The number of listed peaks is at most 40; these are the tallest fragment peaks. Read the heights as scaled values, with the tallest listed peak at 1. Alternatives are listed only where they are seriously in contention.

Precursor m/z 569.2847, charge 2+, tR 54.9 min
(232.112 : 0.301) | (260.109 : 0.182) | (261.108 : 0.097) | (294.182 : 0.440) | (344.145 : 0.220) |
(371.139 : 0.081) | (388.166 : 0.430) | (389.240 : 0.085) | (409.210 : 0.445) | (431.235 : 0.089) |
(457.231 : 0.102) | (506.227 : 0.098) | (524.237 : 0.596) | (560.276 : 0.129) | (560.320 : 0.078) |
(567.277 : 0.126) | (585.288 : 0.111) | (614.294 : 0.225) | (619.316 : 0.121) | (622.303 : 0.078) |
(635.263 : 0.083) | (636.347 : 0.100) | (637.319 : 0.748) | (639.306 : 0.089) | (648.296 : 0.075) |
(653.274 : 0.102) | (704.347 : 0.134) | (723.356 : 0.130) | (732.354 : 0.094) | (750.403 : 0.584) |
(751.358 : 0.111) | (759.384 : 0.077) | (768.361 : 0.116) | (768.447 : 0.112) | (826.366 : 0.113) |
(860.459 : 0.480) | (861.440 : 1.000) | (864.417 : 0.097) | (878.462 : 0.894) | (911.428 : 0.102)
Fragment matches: 232.112 (a2), 260.109 (b2), 294.182 (y2), 344.145 (int(LDD)), 371.139 (b3-NH3), 388.166 (b3), 409.210 (y3), 457.231 (int(LLDD)), 506.227 (y4-H2O), 524.237 (y4), 560.276 (prec-H2O++), 619.316 (y5-H2O), 637.319 (y5), 750.403 (y6), 860.459 (y7-H2O), 861.440 (y7-NH3), 878.462 (y7)
Peptide: C[Carbamidomethyl]VQLLDDFK
ID confidence: secure, 99%
Not ruled out: none close
Molecular formula: C50H80N12O16S | Calculated monoisotopic mass: 1136.5536 Da | Share of listed intensity explained: 74% | Bond coverage: 6 of 8 | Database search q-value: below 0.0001 | Precursor neutral mass: 1136.555 Da | Residues the ladder does not order: C1-V2, F8-K9

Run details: The sample originates from Adineta vaga. The digesting enzyme was trypsin. Spectra from timsTOF Pro.